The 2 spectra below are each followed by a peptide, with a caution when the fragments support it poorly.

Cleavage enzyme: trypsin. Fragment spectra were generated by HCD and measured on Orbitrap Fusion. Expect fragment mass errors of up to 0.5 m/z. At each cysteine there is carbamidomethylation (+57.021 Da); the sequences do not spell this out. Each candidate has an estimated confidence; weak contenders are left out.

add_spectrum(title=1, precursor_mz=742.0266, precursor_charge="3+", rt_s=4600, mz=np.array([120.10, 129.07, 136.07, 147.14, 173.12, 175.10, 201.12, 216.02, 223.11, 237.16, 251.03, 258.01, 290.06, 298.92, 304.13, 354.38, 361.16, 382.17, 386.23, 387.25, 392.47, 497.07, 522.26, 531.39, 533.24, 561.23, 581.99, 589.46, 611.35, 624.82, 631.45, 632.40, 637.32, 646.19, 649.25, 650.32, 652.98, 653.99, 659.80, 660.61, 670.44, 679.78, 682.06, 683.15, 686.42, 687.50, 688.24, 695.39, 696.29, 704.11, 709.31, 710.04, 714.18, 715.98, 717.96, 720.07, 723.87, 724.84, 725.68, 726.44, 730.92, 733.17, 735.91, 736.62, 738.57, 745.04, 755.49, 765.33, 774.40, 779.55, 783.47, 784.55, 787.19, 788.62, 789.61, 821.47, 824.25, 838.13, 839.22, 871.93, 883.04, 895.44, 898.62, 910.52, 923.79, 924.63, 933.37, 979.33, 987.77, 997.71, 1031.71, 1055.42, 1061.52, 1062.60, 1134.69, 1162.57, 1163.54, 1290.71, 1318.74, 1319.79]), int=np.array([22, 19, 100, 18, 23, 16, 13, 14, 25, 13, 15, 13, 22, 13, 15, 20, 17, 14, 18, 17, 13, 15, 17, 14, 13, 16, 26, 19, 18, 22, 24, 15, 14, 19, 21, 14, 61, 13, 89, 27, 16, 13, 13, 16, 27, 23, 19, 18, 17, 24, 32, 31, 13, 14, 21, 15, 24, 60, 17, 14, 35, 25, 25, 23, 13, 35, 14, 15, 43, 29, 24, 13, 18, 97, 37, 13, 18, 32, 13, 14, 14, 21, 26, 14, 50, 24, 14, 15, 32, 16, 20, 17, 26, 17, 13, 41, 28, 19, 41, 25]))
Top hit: YSQGNVSAVGVTYDGHTALT(fo)R, probability 75% or YSQGNVSAVGVTYDGHT(fo)ALTR, probability 15%
The peaks do not settle the modification site.
Ion assignments, taking the likeliest candidate: {"136.07": "immonium Y", "788.62": "y15++", "659.80": "y12++", "923.79": "y18++", "1318.74": "y12", "1162.57": "y10", "745.04": "y14++", "709.31": "y13++", "987.77": "y19++", "838.13": "y16++", "898.62": "y8", "581.99": "y10++", "1061.52": "y9", "223.11": "a2", "1319.79": "y12 isotope", "783.47": "y7", "631.45": "y11++", "895.44": "y17++ or b18-H2O++", "649.25": "b6", "589.46": "y5", "361.16": "b3-H2O", "175.10": "y1", "251.03": "b2", "304.13": "y2", "392.47": "y7++", "533.24": "b5-NH3", "784.55": "y7 isotope"}

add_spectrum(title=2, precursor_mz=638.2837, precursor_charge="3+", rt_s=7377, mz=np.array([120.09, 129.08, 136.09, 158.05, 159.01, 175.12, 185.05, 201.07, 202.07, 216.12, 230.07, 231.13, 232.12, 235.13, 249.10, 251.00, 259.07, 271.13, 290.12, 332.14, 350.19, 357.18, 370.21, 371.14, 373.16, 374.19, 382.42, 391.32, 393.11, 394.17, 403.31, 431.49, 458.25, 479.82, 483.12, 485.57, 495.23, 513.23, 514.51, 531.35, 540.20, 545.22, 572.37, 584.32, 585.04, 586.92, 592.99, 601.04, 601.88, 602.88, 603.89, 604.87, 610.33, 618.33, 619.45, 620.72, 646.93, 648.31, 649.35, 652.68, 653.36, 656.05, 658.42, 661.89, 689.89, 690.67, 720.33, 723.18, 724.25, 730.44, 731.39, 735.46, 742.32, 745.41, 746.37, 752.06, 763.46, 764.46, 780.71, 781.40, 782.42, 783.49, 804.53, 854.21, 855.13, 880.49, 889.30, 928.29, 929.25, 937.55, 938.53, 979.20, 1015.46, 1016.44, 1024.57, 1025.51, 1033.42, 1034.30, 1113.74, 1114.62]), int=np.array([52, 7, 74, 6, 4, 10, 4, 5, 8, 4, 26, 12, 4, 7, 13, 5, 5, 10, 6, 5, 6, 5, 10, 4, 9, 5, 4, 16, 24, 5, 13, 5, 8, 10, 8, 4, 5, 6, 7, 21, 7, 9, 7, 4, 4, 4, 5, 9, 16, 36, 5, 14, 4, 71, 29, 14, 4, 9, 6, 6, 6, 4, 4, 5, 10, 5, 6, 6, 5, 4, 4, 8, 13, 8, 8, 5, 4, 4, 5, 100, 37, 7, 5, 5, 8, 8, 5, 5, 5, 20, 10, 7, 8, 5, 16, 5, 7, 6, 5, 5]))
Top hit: NDYFSDFSGVYSQIS(fo)R, probability 90%
Theoretical neutral mass: 1911.8275 Da | Mass error: +0.9 ppm | Intensity explained: 55%
Ion assignments: {"781.40": "y6", "136.09": "immonium Y", "618.33": "y5", "120.09": "immonium F", "782.42": "y6 isotope", "619.45": "y5 isotope", "230.07": "b2", "393.11": "b3", "531.35": "y4", "937.55": "y8", "391.32": "y6++", "1024.57": "y9", "742.32": "b6", "403.31": "y3", "175.12": "y1", "938.53": "y8 isotope", "479.82": "b8-H2O++", "648.31": "b11++", "1015.46": "b9-H2O", "880.49": "y7", "540.20": "b4", "1033.42": "b9", "290.12": "y2", "1034.30": "b9 isotope", "889.30": "b7", "1025.51": "y9 isotope", "394.17": "b3 isotope"}